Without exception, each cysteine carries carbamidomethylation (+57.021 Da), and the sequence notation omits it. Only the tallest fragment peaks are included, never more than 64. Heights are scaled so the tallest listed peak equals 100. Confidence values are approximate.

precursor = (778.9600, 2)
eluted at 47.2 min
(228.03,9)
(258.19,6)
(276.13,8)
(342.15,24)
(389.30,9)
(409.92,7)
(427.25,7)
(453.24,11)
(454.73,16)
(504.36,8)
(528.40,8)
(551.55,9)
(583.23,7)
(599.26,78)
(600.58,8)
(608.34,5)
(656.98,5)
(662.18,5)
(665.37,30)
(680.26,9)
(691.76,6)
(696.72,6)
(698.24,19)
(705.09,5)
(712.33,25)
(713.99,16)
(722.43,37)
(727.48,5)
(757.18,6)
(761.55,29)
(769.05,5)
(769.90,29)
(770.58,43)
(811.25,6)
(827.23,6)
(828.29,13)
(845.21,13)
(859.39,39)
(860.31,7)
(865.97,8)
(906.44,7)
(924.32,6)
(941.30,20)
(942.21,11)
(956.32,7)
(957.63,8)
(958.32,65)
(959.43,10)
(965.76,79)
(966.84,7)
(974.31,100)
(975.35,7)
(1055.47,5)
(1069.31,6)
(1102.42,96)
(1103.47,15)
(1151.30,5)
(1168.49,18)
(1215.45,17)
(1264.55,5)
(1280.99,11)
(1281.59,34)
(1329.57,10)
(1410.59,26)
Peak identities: 276.13 y2 +EK, 389.30 y3 +L, 599.26 y5 +PL, 712.33 y6 +L, 859.39 y7 +F, 974.31 y8 +D, 1102.42 y9 +K, 551.55 y9^2, 1215.45 y10 +L, 608.34 y10^2, 1329.57 y11 +N, 665.37 y11^2, 722.43 y12^2 +N, 228.03 b2 +IN, 342.15 b3 +N, 583.23 b5 +LK, 698.24 b6 +D, 845.21 b7 +F, 958.32 b8 +L, 1055.47 b9 +P, 1168.49 b10 +L, 1281.59 b11 +L, 1410.59 b12 +E, 956.32 y8-H2O, 680.26 b6-H2O, 827.23 b7-H2O, 828.29 b7-NH3, 941.30 b8-NH3, 1264.55 b11-NH3, 427.25 a4, 769.90 p-H2O^2, 770.58 p-NH3^2, 860.31 y7 13C, 942.21 b8-NH3 13C, 959.43 b8 13C, 975.35 y8 13C, 1103.47 y9 13C
Putative peptide: INNLKDFLPLLEK (confidence 0.99)
Modified residues: none | Precursor mass error: +5.2 ppm | Cleavages seen: 12 of 12 | Protein match: Chaperonin GroEL (groEL, B2UKV8) | Residues: 226-238

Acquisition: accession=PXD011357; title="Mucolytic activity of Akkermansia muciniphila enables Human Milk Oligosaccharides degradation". organism=Akkermansia muciniphila ATCC BAA-835. Sample details: strain: Muc T (ATCC BAA-835); material: cells; genotype: wild type; medium: basal medium with 0.5% purified mucin; time: 15 h. The proteins had been digested by trypsin. These are CID spectra acquired on LTQ Orbitrap. The fragment scans are low resolution (about ±0.5 m/z).